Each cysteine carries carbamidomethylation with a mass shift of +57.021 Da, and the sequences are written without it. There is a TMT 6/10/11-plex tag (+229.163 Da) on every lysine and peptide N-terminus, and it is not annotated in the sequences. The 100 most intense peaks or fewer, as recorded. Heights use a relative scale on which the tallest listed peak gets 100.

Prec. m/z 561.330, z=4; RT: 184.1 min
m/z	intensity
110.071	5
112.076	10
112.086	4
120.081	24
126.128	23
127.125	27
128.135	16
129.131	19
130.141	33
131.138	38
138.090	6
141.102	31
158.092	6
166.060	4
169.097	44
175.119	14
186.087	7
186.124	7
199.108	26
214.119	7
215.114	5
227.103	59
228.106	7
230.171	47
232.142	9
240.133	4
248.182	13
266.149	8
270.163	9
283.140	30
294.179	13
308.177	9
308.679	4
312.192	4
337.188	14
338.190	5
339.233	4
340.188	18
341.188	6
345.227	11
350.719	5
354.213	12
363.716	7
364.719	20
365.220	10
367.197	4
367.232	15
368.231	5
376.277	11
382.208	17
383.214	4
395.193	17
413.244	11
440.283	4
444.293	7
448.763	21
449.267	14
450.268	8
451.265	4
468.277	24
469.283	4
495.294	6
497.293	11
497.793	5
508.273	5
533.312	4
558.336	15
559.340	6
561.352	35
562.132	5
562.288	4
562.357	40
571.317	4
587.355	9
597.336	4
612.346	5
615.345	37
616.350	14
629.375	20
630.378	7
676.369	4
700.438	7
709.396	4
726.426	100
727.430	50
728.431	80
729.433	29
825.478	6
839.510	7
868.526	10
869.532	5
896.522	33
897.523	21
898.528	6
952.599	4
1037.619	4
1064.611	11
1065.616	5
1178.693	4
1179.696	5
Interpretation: HTFLPAPAPELLPANVIGR
Probability correct: 99%
Modifications: only the fixed ones
Theoretical neutral mass: 2241.2837 Da
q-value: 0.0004
Organism: Mus musculus
Stretches of unproven order: P9-E10
Ions assigned: 175.119 -> y1 | 232.142 -> y2 | 345.227 -> y3 | 444.293 -> y4 | 558.336 -> y5 | 629.375 -> y6 | 726.426 -> y7 | 363.716 -> y7^2 | 839.510 -> y8 | 952.599 -> y9 | 1178.693 -> y11 | 367.232 -> b1 | 468.277 -> b2 | 615.345 -> b3 | 308.177 -> b3^2 | 728.431 -> b4 | 364.719 -> b4^2 | 825.478 -> b5 | 413.244 -> b5^2 | 896.522 -> b6 | 448.763 -> b6^2 | 497.293 -> b7^2 | 1064.611 -> b8 | 158.092 -> y1-17 | 215.114 -> y2-17 | 612.346 -> y6-17 | 709.396 -> y7-17 | 597.336 -> b3-18 | 339.233 -> a1 | 440.283 -> a2 | 587.355 -> a3 | 700.438 -> a4 | 868.526 -> a6 | 141.102 -> PA-28 internal | 169.097 -> PA internal | 186.087 -> AN internal | 186.124 -> NV-28 internal | 199.108 -> PE-28 internal | 214.119 -> NV internal | 227.103 -> PE internal | 240.133 -> APA internal | 266.149 -> PAP internal | 283.140 -> PAN internal | 337.188 -> PAPA internal | 340.188 -> PEL internal | 382.208 -> PANV internal | 395.193 -> PAPE internal | 495.294 -> PANVI internal | 508.273 -> PAPEL internal | 110.071 -> imm. H | 112.086 -> imm. R-17 | 120.081 -> imm. F | 230.171 -> cleaved tag | 126.128 -> reporter | 127.125 -> reporter | 128.135 -> reporter | 129.131 -> reporter | 130.141 -> reporter | 131.138 -> reporter | 228.106 -> PE internal M+1 | 308.679 -> b3^2 M+1 | 338.190 -> PAPA internal M+1 | 341.188 -> PEL internal M+1 | 365.220 -> b4^2 M+1 | 383.214 -> PANV internal M+1 | 449.267 -> b6^2 M+1 | 469.283 -> b2 M+1 | 497.793 -> b7^2 M+1 | 559.340 -> y5 M+1 | 616.350 -> b3 M+1 | 630.378 -> y6 M+1 | 727.430 -> y7 M+1 | 729.433 -> b4 M+1 | 869.532 -> a6 M+1 | 897.523 -> b6 M+1 | 898.528 -> b6 M+2 | 1065.616 -> b8 M+1 | 1179.696 -> y11 M+1

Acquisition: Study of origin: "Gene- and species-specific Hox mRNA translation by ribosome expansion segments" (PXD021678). In terms of species, the sample is from Mus musculus. The sample: strain: C3H/10T1/2; material: cell lysate; extract: 4xS1m aptamer RNA pulldown, RNase A eluate. The protein sample was treated with trypsin for digestion. Acquisition details: instrument LTQ Orbitrap Elite, fragmentation HCD.